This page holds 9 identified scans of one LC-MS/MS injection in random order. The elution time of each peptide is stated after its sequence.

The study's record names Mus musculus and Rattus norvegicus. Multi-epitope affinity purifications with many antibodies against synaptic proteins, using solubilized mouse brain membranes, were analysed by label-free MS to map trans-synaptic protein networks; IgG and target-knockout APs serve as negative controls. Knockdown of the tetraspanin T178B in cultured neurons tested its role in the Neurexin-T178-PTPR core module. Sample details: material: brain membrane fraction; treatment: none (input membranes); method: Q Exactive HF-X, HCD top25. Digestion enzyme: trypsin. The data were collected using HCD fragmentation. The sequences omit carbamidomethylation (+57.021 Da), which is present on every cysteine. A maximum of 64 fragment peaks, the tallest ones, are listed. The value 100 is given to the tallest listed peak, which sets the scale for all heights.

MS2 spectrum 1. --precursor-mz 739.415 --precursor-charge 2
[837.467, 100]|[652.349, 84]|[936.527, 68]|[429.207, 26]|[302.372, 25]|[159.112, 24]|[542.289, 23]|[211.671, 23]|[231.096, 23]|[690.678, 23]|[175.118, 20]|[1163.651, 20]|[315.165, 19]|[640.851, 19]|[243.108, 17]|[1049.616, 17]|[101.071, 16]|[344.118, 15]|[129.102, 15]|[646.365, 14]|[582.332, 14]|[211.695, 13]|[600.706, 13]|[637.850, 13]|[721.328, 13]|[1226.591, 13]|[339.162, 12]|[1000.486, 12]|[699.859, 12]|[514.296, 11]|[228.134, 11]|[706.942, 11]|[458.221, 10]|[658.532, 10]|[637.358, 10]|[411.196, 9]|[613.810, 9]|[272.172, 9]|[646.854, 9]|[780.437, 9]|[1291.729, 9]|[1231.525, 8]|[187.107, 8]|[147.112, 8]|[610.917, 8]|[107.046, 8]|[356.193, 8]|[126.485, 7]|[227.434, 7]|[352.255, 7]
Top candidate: SVQNLVGKPSHGVR (99%)
What each peak is: y(8) (837.47), y(6) (652.35), y(9) (936.53), b(4) (429.21), a(2) (159.11), b(5) (542.29), y(1) (175.12), y(11) (1163.65), b(3) (315.17), internal-QN (243.11), y(10) (1049.62), imm(Q) (101.07), y(12)(2+) (646.37), y(11)(2+) (582.33), y(12)-NH3(2+) (637.85), a(5) (514.30), internal-VQ (228.13), y(12)-H2O(2+) (637.36), b(4)-H2O (411.20), y(7) (780.44), y(12) (1291.73), b(2) (187.11), internal-QNL (356.19)
Recorded at 37.1 min

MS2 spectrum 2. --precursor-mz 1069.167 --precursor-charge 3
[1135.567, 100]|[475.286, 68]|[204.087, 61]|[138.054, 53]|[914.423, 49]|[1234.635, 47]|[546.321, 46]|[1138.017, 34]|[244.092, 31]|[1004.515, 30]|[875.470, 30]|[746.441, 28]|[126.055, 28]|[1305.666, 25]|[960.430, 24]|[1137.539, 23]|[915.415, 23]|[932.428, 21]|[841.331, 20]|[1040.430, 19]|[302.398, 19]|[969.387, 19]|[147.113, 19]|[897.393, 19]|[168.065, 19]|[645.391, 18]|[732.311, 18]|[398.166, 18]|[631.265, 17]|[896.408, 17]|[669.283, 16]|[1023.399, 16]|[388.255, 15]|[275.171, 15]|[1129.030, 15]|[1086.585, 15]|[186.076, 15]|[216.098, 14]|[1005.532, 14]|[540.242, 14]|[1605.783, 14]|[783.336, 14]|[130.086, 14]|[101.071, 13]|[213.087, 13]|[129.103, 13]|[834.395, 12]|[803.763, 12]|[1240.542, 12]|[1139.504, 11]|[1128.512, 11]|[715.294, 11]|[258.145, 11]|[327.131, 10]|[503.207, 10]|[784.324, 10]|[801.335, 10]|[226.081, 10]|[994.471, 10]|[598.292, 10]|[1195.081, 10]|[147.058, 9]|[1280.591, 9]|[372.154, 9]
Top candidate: NETASQTSLPDVNNEGDQAVMEETVASLQK (99%)
What each peak is: y(10) (1135.57), y(4) (475.29), b(9)-H2O (914.42), y(11) (1234.64), y(5) (546.32), b(2) (244.09), y(9) (1004.52), y(8) (875.47), y(7) (746.44), y(12) (1305.67), y(21)(2+) (1137.54), b(9)-NH3 (915.42), b(9) (932.43), y(1) (147.11), y(6) (645.39), b(7) (732.31), b(4)-H2O (398.17), b(6) (631.27), internal-PDVNNE (669.28), y(3) (388.26), y(2) (275.17), y(21)-NH3(2+) (1129.03), a(2) (216.10), y(9) iso1 (1005.53), internal-PDVNN (540.24), y(15) (1605.78), y(1)-NH3 (130.09), imm(Q) (101.07), internal-PD (213.09), y(1)-H2O (129.10), y(21)-H2O(2+) (1128.51), b(7)-NH3 (715.29), y(2)-NH3 (258.15), b(3)-H2O (327.13), b(5) (503.21), b(8)-H2O (801.34), b(2)-H2O (226.08), internal-GDQA (372.15)
Recorded at 114.4 min

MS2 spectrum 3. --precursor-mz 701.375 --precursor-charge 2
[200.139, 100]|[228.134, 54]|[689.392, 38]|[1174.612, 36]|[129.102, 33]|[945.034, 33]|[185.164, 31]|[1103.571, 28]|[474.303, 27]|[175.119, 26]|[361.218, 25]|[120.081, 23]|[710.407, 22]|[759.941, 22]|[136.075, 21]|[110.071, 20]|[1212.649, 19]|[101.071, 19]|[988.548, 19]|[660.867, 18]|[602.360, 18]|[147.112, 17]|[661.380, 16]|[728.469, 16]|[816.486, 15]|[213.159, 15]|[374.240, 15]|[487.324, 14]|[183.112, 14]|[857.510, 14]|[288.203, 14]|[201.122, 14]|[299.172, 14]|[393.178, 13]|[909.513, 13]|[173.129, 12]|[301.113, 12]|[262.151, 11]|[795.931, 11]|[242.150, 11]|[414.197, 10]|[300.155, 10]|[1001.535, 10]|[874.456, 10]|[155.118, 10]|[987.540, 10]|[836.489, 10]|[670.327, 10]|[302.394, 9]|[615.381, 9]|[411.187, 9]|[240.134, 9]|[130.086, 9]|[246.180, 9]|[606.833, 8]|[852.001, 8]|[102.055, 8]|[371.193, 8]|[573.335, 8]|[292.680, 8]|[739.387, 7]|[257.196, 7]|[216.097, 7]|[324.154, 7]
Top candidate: NLADMEIQLGAVK (99%)
What each peak is: a(2) (200.14), b(2) (228.13), y(11) (1174.61), y(1)-H2O (129.10), y(10) (1103.57), imm(Q) (101.07), y(9) (988.55), y(1) (147.11), y(7) (728.47), y(4) (374.24), y(5) (487.32), y(8) (857.51), b(3) (299.17), internal-LGA (242.15), b(4) (414.20), internal-LAD (300.16), y(6) (615.38), y(1)-NH3 (130.09), y(2) (246.18), imm(E) (102.06), internal-EIQ (371.19)
Apparently also in the isolation window: KKPDPLEIGYQAHLPPESLSQLVSR (4+), giving y(1) (175.12), b(2) (257.20), y(2) (262.15), y(3) (361.22), y(4) (474.30), y(5) (602.36), y(6) (689.39), y(11) (1212.65)
Recorded at 103.4 min

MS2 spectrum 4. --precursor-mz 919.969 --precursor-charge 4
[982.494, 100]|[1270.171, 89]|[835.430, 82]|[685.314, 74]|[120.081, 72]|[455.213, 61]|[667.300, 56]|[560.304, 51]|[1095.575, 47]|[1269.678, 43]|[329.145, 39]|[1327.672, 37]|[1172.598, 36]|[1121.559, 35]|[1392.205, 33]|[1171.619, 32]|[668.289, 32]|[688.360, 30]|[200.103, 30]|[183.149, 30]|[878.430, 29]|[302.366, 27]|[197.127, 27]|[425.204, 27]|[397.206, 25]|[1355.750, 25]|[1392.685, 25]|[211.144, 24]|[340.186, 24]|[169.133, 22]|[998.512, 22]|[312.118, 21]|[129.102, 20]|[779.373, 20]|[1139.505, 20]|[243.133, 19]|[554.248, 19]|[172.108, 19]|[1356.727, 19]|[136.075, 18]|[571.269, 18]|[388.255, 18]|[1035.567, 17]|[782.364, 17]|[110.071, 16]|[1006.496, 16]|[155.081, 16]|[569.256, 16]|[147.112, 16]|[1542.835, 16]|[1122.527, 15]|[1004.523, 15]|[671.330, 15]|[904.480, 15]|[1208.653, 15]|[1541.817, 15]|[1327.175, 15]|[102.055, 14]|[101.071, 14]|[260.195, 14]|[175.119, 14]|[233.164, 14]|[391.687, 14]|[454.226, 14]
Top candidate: QAEIENPLEDPVTGDYVHKSVFIIFFQGDQLK (99%)
What each peak is: y(8) (982.49), y(22)(2+) iso1 (1270.17), y(7) (835.43), b(6) (685.31), imm(F) (120.08), internal-PLED (455.21), b(6)-H2O (667.30), y(5) (560.30), y(9) (1095.58), y(22)(2+) (1269.68), b(3) (329.15), y(23)(2+) iso1 (1327.67), y(20)(2+) (1171.62), b(6)-NH3 (668.29), y(6) (688.36), b(2) (200.10), internal-PL-CO (183.15), b(8)-NH3 (878.43), internal-PV (197.13), b(4)-NH3 (425.20), y(11) (1355.75), internal-PL (211.14), internal-PLE (340.19), internal-PV-CO (169.13), b(3)-NH3 (312.12), y(1)-H2O (129.10), b(10) (1139.51), y(4)-H2O(2+) (243.13), b(5)-NH3 (554.25), a(2) (172.11), imm(Y) (136.08), b(5) (571.27), y(3) (388.26), b(7) (782.36), imm(H) (110.07), b(9)-H2O (1006.50), y(1) (147.11), y(13) iso1 (1542.84), y(6)-NH3 (671.33), y(10) (1208.65), y(13) (1541.82), y(23)(2+) (1327.18), imm(E) (102.06), a(1) (101.07), y(2) (260.20), internal-IENP (454.23)
Recorded at 137.2 min

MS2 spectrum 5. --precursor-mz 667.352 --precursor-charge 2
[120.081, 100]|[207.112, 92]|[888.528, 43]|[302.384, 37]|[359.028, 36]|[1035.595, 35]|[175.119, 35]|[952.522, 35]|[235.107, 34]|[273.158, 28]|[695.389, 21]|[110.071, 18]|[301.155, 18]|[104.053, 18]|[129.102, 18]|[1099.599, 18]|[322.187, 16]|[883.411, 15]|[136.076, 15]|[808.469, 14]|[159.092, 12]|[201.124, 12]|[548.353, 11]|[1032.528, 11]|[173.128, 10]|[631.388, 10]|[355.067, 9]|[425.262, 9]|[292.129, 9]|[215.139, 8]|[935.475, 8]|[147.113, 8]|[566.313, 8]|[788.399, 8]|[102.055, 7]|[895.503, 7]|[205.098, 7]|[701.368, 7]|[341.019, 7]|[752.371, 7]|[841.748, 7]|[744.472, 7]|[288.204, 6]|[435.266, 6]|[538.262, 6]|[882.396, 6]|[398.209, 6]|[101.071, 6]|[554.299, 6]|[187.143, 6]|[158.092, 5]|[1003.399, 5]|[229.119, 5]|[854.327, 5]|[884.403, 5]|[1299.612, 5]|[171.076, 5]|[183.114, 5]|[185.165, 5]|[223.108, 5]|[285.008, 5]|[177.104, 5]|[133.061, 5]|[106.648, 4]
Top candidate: SFFGSLM[Oxidation]LLFR (99%)
What each peak is: imm(F) (120.08), a(2) (207.11), y(8)-CH4SO (888.53), y(9)-CH4SO (1035.60), y(1) (175.12), y(8) (952.52), b(2) (235.11), y(5) (695.39), imm(M) (104.05), y(9) (1099.60), y(2) (322.19), y(6) (808.47), internal-SL (201.12), y(4) (548.35), internal-SL-CO (173.13), y(5)-CH4SO (631.39), internal-FGS (292.13), y(7) (895.50), internal-FG (205.10), y(6)-CH4SO (744.47), y(3) (435.27), y(1)-NH3 (158.09), internal-SL-H2O (183.11), internal-FG-CO (177.10)
Recorded at 140.5 min

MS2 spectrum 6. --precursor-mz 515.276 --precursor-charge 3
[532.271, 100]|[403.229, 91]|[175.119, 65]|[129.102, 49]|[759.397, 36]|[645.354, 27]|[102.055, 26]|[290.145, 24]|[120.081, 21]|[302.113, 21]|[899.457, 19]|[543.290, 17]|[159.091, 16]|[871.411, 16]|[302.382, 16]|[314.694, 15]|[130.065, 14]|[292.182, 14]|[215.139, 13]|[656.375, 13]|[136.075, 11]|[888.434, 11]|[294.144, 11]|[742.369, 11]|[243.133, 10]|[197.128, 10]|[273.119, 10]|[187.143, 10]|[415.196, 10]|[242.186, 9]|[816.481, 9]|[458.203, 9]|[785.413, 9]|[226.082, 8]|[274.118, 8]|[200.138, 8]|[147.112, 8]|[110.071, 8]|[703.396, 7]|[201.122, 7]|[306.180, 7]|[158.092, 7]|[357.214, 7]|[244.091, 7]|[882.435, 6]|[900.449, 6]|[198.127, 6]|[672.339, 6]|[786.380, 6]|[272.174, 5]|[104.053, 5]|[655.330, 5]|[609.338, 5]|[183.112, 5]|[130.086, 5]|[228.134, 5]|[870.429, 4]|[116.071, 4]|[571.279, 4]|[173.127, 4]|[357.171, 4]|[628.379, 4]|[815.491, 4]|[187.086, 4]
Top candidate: LKDWIENLEIDR (99%)
What each peak is: y(4) (532.27), y(3) (403.23), y(1) (175.12), y(6) (759.40), y(5) (645.35), imm(E) (102.06), y(2) (290.15), internal-DW (302.11), b(7) (899.46), b(4) (543.29), imm(W) (159.09), y(7)-NH3 (871.41), internal-IE-CO (215.14), b(5) (656.38), y(7) (888.43), y(6)-NH3 (742.37), internal-IE (243.13), y(2)-NH3 (273.12), internal-DWI (415.20), b(2) (242.19), b(6) (785.41), internal-EN-H2O (226.08), internal-DW-CO (274.12), internal-NL-CO (200.14), y(1)-NH3 (158.09), b(3) (357.21), internal-EN (244.09), b(7)-NH3 (882.44), b(7) iso1 (900.45), internal-NL (228.13), y(7)-H2O (870.43), internal-IEN (357.17), a(5) (628.38)
Recorded at 104.7 min

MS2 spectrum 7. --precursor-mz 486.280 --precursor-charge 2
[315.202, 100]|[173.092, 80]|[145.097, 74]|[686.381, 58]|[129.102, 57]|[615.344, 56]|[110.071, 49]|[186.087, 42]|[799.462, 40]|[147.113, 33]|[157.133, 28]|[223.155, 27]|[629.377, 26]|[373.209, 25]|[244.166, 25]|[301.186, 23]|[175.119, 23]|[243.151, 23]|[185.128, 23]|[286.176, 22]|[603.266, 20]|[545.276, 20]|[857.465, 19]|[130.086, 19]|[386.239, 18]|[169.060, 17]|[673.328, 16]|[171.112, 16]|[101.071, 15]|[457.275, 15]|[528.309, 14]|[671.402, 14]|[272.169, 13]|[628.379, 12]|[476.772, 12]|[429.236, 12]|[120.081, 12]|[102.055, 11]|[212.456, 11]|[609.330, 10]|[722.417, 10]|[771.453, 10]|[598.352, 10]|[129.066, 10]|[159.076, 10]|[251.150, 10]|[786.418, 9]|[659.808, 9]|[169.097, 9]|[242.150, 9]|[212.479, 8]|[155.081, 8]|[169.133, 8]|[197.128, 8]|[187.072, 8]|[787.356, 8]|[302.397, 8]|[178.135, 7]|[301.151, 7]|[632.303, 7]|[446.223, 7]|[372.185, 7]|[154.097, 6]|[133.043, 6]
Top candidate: TALASAAAPAK (99%)
What each peak is: y(3) (315.20), b(2) (173.09), a(2) (145.10), y(8) (686.38), y(1)-H2O (129.10), y(7) (615.34), y(9) (799.46), y(1) (147.11), internal-AL-CO (157.13), internal-AL (185.13), b(3) (286.18), y(1)-NH3 (130.09), y(4) (386.24), y(5) (457.28), y(6) (528.31), internal-AS (159.08), internal-AP (169.10), b(2)-H2O (155.08), internal-ASAA (301.15)
Recorded at 30.8 min

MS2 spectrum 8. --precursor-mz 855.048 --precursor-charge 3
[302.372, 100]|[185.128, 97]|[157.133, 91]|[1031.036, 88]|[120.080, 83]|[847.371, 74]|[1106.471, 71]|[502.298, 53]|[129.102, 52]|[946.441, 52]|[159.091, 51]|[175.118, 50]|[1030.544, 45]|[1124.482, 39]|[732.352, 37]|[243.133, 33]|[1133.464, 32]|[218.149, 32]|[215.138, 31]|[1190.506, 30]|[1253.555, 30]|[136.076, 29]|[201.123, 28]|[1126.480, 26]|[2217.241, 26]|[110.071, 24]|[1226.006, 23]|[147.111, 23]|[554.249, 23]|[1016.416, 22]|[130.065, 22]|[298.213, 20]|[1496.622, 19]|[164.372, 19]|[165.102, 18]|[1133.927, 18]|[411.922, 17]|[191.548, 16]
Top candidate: LALEEENHMGWFCVDDDGNLAK (99%)
What each peak is: b(2) (185.13), a(2) (157.13), imm(F) (120.08), y(8) (847.37), y(10) (1106.47), y(5) (502.30), y(1)-H2O (129.10), y(9) (946.44), imm(W) (159.09), b(10) (1124.48), y(7) (732.35), y(5)-NH3(2+) (243.13), y(19)(2+) (1133.46), y(2) (218.15), y(11) (1253.56), y(2)-NH3 (201.12), imm(H) (110.07), y(1) (147.11), b(10)-NH3(2+) (554.25), b(3) (298.21), y(13) (1496.62)
Recorded at 112.3 min

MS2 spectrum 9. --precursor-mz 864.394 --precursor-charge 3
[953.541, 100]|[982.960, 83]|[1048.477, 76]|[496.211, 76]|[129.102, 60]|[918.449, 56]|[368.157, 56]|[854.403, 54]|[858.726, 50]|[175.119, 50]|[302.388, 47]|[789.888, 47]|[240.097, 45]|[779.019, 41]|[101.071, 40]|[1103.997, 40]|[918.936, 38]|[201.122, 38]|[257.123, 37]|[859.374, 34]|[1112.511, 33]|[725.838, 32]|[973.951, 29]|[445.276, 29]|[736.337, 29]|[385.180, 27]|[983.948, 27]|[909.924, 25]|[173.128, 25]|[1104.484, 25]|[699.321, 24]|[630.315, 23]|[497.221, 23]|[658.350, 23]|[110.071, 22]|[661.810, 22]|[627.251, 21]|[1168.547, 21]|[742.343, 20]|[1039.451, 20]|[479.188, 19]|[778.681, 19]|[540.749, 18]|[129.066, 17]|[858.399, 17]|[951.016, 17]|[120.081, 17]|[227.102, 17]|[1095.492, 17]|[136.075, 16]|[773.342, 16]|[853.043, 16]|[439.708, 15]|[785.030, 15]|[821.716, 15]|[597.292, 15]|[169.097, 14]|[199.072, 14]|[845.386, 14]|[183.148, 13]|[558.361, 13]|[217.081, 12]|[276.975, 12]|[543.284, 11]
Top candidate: [Gln->pyro-Glu]-QQQQMEQEKQELMASMEEARR (99%)
What each peak is: y(16)(2+) (982.96), y(17)(2+) (1048.48), b(4) (496.21), y(15)(2+) (918.45), b(3) (368.16), y(14)(2+) (854.40), precursor-NH3(3+) (858.73), y(1) (175.12), y(13)(2+) (789.89), b(2) (240.10), imm(Q) (101.07), y(18)-NH3(2+) (1104.00), y(15)(2+) iso1 (918.94), internal-QQ (257.12), y(18)(2+) (1112.51), y(12)(2+) (725.84), y(16)-H2O(2+) (973.95), internal-QQQ (385.18), y(15)-NH3(2+) (909.92), y(18)-NH3(2+) iso1 (1104.48), b(4) iso1 (497.22), y(11)(2+) (661.81), b(5) (627.25), b(4)-NH3 (479.19), y(9)(2+) (540.75), precursor-H2O(3+) (858.40), y(7)(2+) (439.71), y(10)(2+) (597.29)
Recorded at 101.2 min